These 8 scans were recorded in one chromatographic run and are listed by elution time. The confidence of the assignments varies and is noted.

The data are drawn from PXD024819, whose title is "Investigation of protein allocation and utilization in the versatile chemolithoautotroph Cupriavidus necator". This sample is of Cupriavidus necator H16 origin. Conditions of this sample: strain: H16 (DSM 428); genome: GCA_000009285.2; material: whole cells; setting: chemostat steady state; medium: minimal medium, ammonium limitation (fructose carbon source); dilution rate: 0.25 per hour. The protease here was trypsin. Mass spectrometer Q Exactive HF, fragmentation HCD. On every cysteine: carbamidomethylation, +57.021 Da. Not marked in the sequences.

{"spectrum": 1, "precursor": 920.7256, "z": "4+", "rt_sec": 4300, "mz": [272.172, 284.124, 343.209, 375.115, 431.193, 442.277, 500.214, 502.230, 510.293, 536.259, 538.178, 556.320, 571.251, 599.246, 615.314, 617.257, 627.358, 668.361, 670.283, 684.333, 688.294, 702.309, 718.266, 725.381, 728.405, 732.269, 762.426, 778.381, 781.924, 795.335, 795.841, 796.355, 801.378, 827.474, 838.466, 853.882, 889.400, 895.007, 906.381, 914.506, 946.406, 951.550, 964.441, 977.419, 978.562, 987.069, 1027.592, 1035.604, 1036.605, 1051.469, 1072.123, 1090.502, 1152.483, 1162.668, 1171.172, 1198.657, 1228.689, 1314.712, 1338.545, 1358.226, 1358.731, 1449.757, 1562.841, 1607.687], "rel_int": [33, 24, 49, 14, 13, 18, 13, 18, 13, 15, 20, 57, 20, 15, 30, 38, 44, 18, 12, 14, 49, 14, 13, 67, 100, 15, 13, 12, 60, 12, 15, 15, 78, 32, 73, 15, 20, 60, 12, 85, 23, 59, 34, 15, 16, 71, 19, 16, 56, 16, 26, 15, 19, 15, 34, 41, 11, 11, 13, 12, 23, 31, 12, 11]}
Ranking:
#1 DAPEGFAIYSGDDPTAVALILLGGHGNISVTANVAPR isolated at M+1: 99%
Modifications: none
Order not fixed by the main ion series: D1-P3, E4-F6, G11-D12, P14-T15, G26-N27, P36-R37
Peak annotations: 272.172 = y2, 284.124 = b3, 343.209 = y3, 375.115 = int SGDD, 431.193 = int PEGF, 442.277 = y4, 502.230 = int PEGFA, 556.320 = y5, 599.246 = b6-H2O, 615.314 = int PEGFAI, 617.257 = b6, 627.358 = y6, 668.361 = y13^2, 670.283 = b7-H2O, 688.294 = b7, 725.381 = y15^2, 728.405 = y7, 781.924 = y16^2, 801.378 = b8, 827.474 = y8, 838.466 = y17^2, 895.007 = y18^2, 914.506 = y9, 951.550 = y19^2, 964.441 = b9, 978.562 = y20-NH3^2, 987.069 = y20^2, 1027.592 = y10, 1036.605 = y21^2, 1051.469 = b10, 1072.123 = y22^2, 1162.668 = y24-NH3^2, 1171.172 = y24^2, 1198.657 = y12, 1228.689 = y25^2, 1314.712 = y27^2, 1338.545 = b13, 1358.226 = y28^2, 1358.731 = y28^2+i, 1449.757 = y15, 1562.841 = y16, 1607.687 = b16

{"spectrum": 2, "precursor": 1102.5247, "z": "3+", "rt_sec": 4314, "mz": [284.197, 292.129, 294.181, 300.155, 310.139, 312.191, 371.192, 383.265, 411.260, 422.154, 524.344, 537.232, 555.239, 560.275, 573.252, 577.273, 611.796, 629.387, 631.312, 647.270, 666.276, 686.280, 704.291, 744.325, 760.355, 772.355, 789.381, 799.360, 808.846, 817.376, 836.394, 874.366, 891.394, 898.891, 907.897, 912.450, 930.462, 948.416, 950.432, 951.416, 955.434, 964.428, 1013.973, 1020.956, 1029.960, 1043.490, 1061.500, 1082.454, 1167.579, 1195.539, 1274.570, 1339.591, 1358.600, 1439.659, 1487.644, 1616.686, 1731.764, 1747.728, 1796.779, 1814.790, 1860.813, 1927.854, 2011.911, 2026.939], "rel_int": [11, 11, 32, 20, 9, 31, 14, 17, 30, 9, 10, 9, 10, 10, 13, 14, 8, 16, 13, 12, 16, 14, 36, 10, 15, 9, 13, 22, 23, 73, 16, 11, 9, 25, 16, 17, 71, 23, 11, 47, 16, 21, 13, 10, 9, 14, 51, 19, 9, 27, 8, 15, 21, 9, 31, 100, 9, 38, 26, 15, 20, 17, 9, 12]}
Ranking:
#1 GIEASDMLLMPDSNTAHIDPFYEEPTLVLS: 90%
Modifications: none
Peptide ends: one end was not made by the enzyme
Order not fixed by the main ion series: G1-E3, S5-D6, P11-D19, P20-E23, P25-S30
Peak annotations: 294.181 = int PTL-H2O, 300.155 = b3, 312.191 = int PTL, 371.192 = b4, 411.260 = int PTLV, 422.154 = int YEE, 524.344 = int PTLVL, 537.232 = int PFYE, 555.239 = b6-H2O, 573.252 = b6, 629.387 = y6, 666.276 = int PFYEE, 686.280 = b7-H2O, 704.291 = b7, 789.381 = a8, 799.360 = b8-H2O, 817.376 = b8, 912.450 = b9-H2O, 930.462 = b9, 1043.490 = b10-H2O, 1061.500 = b10, 1274.570 = b23^2, 2011.911 = b19

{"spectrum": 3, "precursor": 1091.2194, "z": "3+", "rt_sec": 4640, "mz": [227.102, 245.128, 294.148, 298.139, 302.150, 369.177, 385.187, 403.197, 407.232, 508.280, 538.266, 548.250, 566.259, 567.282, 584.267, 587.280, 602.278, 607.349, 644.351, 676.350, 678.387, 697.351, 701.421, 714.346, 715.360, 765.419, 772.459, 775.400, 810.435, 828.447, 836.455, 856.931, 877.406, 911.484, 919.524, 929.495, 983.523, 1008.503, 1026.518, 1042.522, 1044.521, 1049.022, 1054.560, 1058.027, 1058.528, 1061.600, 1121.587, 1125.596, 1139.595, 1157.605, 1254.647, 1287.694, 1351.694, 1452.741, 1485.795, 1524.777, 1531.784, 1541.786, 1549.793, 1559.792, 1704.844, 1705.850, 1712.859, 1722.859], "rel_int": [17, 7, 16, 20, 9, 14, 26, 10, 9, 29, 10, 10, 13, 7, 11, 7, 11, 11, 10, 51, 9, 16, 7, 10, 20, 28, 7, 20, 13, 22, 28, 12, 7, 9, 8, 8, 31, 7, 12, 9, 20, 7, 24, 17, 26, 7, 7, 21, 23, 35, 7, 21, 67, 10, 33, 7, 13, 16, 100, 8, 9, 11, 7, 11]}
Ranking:
#1 GN(deam)QTSLLLTDLPFGTYPTPEAAFASAVTLM(ox)K: 85%
#2 GNQ(deam)TSLLLTDLPFGTYPTPEAAFASAVTLM(ox)K: 5%
The doubt is over which residue is modified.
Modifications: deamidation on N2 and oxidation on M30
Order not fixed by the main ion series: G1-L6, F13-T15, P19-E20, M30-K31
Peak annotations for the leading candidate: 227.102 = int PE, 245.128 = int PF, 294.148 = y2, 298.139 = int PEA, 302.150 = int PFG, 369.177 = int PEAA, 403.197 = int PFGT, 407.232 = y3, 508.280 = y4, 566.259 = int PFGTY, 584.267 = b6-H2O, 587.280 = int PEAAFA, 602.278 = b6, 607.349 = y5, 644.351 = y13-CH4SO^2, 676.350 = y13^2, 678.387 = y6, 697.351 = b7-H2O, 701.421 = y7-CH4SO, 715.360 = b7, 765.419 = y7, 772.459 = y8-CH4SO, 775.400 = y15^2, 810.435 = b8-H2O, 828.447 = b8, 836.455 = y8, 856.931 = y16^2, 911.484 = b9-H2O, 919.524 = y9-CH4SO, 929.495 = b9, 983.523 = y9, 1026.518 = b10-H2O, 1044.521 = b10, 1049.022 = y20-H2O^2, 1054.560 = y10, 1058.027 = y20^2, 1058.528 = y20^2+i, 1061.600 = y11-CH4SO, 1125.596 = y11, 1139.595 = b11-H2O, 1157.605 = b11, 1254.647 = b12, 1287.694 = y13-CH4SO, 1351.694 = y13, 1452.741 = y14, 1485.795 = y15-CH4SO, 1531.784 = y15-H2O, 1541.786 = b15-H2O, 1549.793 = y15, 1559.792 = b15, 1704.844 = b16-H2O, 1705.850 = b16-H2O+i, 1712.859 = y16, 1722.859 = b16

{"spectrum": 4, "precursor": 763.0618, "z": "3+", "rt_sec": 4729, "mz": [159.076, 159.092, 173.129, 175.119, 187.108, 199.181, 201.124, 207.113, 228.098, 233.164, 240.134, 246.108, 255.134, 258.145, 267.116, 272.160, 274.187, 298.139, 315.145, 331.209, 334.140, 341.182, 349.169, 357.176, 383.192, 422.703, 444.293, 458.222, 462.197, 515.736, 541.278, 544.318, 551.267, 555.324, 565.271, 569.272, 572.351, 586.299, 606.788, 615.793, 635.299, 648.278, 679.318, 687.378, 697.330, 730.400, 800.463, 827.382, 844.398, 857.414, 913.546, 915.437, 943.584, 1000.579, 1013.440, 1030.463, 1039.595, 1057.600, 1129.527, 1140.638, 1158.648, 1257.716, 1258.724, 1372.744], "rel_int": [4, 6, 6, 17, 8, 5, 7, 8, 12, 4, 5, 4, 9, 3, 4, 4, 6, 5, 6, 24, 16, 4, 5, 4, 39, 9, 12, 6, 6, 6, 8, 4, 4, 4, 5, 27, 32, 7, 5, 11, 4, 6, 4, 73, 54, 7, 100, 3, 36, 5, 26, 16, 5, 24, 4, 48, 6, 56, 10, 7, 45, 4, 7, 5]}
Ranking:
#1 (+26)-LDQWQFADVTGSLIDQLGVR: 80%
Peak annotations: 159.076 = int TG, 159.092 = imm W, 173.129 = int VT-CO, 175.119 = y1, 201.124 = int VT, 228.098 = int TGS-H2O, 240.134 = int VTG-H2O, 246.108 = int TGS, 255.134 = b2, 258.145 = int VTG, 274.187 = y2, 315.145 = int QW, 331.209 = y3, 334.140 = int FAD, 357.176 = int IDQ, 383.192 = b3, 444.293 = y4, 462.197 = int QFAD, 541.278 = a4, 551.267 = b4-H2O, 555.324 = y5-NH3, 569.272 = b4, 572.351 = y5, 679.318 = b5-H2O, 687.378 = y6, 697.330 = b5, 800.463 = y7, 844.398 = b6, 913.546 = y8, 915.437 = b7, 1000.579 = y9, 1013.440 = b8-NH3, 1030.463 = b8, 1039.595 = y10-H2O, 1057.600 = y10, 1129.527 = b9, 1140.638 = y11-H2O, 1158.648 = y11, 1257.716 = y12, 1372.744 = y13

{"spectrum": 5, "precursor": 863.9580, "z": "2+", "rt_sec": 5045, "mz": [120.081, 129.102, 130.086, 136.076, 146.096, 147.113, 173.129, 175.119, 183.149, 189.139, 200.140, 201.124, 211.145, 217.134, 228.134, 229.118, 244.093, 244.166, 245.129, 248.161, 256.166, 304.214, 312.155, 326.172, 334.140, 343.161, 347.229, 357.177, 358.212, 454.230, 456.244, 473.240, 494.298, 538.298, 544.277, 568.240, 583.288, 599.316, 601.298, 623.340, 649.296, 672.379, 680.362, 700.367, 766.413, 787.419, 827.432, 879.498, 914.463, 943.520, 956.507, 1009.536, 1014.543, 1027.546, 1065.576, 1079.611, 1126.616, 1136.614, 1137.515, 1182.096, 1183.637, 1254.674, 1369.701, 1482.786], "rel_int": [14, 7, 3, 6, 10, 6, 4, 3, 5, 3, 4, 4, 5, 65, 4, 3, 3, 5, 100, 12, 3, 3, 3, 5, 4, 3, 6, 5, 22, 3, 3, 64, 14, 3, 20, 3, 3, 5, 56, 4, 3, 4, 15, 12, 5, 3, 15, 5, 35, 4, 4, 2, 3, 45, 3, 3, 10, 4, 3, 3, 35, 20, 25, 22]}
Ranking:
#1 (+26)-FALDAGVLSFGEFVTK: 90%
Modifications: an acetaldehyde adduct on the N-terminus
Order not fixed by the main ion series: F1-A2
Peak annotations: 120.081 = imm F, 129.102 = y1-H2O, 130.086 = y1-NH3, 146.096 = a1, 147.113 = y1, 173.129 = int LS-CO, 201.124 = int LS, 217.134 = a2, 228.134 = int AGV, 229.118 = int LD, 244.093 = int DAG, 245.129 = b2, 248.161 = y2, 334.140 = int FGE, 343.161 = int DAGV, 347.229 = y3, 357.177 = int LDAG, 358.212 = b3, 473.240 = b4, 494.298 = y4, 544.277 = b5, 583.288 = b6-H2O, 601.298 = b6, 623.340 = y5, 680.362 = y6, 700.367 = b7, 827.432 = y7, 914.463 = y8, 1009.536 = y9-H2O, 1027.546 = y9, 1126.616 = y10, 1183.637 = y11, 1254.674 = y12, 1369.701 = y13, 1482.786 = y14

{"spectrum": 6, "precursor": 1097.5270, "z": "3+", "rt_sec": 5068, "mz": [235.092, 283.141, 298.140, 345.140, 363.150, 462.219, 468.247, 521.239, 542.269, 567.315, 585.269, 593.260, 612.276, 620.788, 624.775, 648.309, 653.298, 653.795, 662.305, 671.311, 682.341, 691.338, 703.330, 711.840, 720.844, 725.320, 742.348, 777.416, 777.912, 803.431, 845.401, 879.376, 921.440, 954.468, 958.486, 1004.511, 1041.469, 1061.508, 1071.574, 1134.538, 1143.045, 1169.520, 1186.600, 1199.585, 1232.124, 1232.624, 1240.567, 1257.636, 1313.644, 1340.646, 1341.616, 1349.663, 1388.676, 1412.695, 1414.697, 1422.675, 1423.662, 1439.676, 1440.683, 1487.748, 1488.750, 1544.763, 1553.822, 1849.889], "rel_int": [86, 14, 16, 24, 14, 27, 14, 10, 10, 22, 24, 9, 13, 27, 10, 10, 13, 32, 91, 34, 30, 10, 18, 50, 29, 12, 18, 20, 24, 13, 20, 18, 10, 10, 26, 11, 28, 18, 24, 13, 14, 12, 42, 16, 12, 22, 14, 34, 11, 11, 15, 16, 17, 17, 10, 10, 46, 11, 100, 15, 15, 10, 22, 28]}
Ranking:
#1 QREQAEGGGQQATVPAEGLVDYLIDAMVGASE isolated at M+1: 99%
Modifications: none
Order not fixed by the main ion series: Q1-Q4, A5-E6, G7-Q10, P15-L19, V20-D21, I24-D25, G29-A30, S31-E32
Peak annotations: 235.092 = y2, 298.140 = int PAE, 345.140 = y4-H2O, 363.150 = y4, 462.219 = y5, 468.247 = int PAEGL, 521.239 = b10^2, 542.269 = b4, 567.315 = int PAEGLV, 585.269 = b11^2, 593.260 = y6, 612.276 = b12-NH3^2, 620.788 = b12^2, 662.305 = b13-H2O^2, 671.311 = b13^2, 711.840 = b14-H2O^2, 720.844 = b14^2, 725.320 = b6-NH3, 742.348 = b6, 954.468 = b19^2, 1041.469 = b10, 1061.508 = b21^2, 1134.538 = b22-NH3^2, 1143.045 = b22^2, 1169.520 = b11, 1199.585 = b23^2, 1240.567 = b12, 1313.644 = b25^2, 1340.646 = b26-NH3^2, 1341.616 = b13, 1412.695 = a14, 1422.675 = b14-H2O, 1423.662 = b14-NH3, 1440.683 = b14, 1849.889 = y18

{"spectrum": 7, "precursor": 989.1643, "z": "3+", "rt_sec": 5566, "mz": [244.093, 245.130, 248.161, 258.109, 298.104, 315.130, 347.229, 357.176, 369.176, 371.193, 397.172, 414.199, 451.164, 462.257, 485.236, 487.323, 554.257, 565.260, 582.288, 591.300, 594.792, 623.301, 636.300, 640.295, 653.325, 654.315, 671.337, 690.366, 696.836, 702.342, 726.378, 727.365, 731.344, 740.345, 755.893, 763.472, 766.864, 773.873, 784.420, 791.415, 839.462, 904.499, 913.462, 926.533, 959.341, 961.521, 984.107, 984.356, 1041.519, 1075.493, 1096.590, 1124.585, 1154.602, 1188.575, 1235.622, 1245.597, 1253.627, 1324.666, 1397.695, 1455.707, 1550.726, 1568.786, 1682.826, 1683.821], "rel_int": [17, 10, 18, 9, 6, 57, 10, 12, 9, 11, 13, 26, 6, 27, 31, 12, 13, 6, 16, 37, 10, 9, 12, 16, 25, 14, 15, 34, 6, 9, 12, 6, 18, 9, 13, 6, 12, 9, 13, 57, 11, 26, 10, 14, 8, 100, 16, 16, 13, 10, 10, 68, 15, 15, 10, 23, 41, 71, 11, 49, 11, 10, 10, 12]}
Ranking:
#1 ANEVASVIEQIQN(deam)LMAEYGLTVEDVTK: 90%
#2 ANEVASVIEQIQ(deam)NLMAEYGLTVEDVTK: 5%
The doubt is over which residue is modified.
Modifications: deamidation on N13
Order not fixed by the main ion series: A1-E3, S6-V7, T26-K27
Peak annotations for the leading candidate: 244.093 = int NE, 245.130 = int LM, 248.161 = y2, 258.109 = int EQ, 298.104 = b3-NH3, 315.130 = b3, 347.229 = y3, 357.176 = int IQN(deam), 371.193 = int IEQ, 397.172 = b4-NH3, 414.199 = b4, 462.257 = y4, 485.236 = b5, 554.257 = b6-H2O, 591.300 = y5, 653.325 = b7-H2O, 654.315 = b7-NH3, 671.337 = b7, 690.366 = y6, 784.420 = b8, 791.415 = y7, 904.499 = y8, 913.462 = b9, 961.521 = y9, 1041.519 = b10, 1124.585 = y10, 1154.602 = b11, 1235.622 = y11-H2O, 1253.627 = y11, 1324.666 = y12, 1397.695 = b13, 1455.707 = y13, 1568.786 = y14, 1683.821 = y15

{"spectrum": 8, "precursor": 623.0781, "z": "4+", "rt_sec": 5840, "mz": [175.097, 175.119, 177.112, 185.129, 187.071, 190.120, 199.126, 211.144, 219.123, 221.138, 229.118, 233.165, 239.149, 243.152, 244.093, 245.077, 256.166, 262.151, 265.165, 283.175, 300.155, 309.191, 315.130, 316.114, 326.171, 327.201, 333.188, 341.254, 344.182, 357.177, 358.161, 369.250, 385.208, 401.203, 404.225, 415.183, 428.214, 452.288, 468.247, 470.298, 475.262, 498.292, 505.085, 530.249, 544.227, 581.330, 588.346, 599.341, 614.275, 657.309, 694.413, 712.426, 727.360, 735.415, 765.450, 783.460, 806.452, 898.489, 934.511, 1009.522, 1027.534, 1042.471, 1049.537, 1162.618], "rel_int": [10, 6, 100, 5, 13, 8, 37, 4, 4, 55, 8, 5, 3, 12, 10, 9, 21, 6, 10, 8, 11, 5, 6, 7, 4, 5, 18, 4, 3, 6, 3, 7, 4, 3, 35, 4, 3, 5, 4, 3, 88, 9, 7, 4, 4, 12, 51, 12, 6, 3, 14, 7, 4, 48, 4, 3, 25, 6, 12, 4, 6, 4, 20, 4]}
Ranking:
#1 AALLETIADEIDALDQAFIAAASR isolated at M+1: 99%
Modifications: none
Order not fixed by the main ion series: A1-L3, I11-A13
Peak annotations: 175.119 = y1, 185.129 = int AL, 187.071 = int AD, 229.118 = int ID, 244.093 = int DQ, 245.077 = int DE, 256.166 = b3, 262.151 = y2, 300.155 = int IAD, 315.130 = int DQA, 316.114 = int ADE, 326.171 = int LET-H2O, 327.201 = int IAAA, 333.188 = y3, 341.254 = a4, 344.182 = int LET, 357.177 = int LDQ, 358.161 = int DEI, 369.250 = b4, 401.203 = int TIAD, 404.225 = y4, 415.183 = int DALD, 428.214 = int ALDQ, 470.298 = a5, 475.262 = y5, 498.292 = b5, 581.330 = b6-H2O, 588.346 = y6, 599.341 = b6, 694.413 = b7-H2O, 712.426 = b7, 735.415 = y7, 765.450 = b8-H2O, 783.460 = b8, 806.452 = y8, 898.489 = b9, 934.511 = y9, 1009.522 = b10-H2O, 1027.534 = b10, 1049.537 = y10, 1162.618 = y11